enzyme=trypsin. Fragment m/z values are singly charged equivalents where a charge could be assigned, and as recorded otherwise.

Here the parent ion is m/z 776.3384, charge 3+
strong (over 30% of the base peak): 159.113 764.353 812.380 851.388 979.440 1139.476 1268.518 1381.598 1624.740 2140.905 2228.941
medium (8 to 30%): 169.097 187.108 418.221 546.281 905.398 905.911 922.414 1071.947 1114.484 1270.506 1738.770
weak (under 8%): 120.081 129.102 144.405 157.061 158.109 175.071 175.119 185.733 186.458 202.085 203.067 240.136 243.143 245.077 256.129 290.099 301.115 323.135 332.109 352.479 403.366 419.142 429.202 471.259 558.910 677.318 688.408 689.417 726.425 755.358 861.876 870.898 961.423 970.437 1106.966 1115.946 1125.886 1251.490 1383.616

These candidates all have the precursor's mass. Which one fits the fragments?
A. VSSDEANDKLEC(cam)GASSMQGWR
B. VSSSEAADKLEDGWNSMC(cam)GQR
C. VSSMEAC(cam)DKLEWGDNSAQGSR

Which one? A, VSSDEANDKLEC(cam)GASSMQGWR. Matched b and y ions: 18 for A, 4 for B and 5 for C.

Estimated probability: 0.99
Fragment annotation:
175.119,y1
418.221,y3
546.281,y4
677.318,y5
764.353,y6
851.388,y7
922.414,y8
979.440,y9
1139.476,y10
1268.518,y11
1381.598,y12
755.358,y13++
1624.740,y14
1738.770,y15
905.398,y16++
2140.905,y19
1114.484,y20++
187.108,b2
961.423,y9-H2O
1251.490,y11-NH3
169.097,b2-H2O
256.129,b3-H2O
159.113,a2
157.061,internal SS-H2O
175.071,internal SS
203.067,internal SD
245.077,internal DE
290.099,internal SSD
301.115,internal AND
332.109,internal SDE
419.142,internal SSDE
471.259,internal NDKL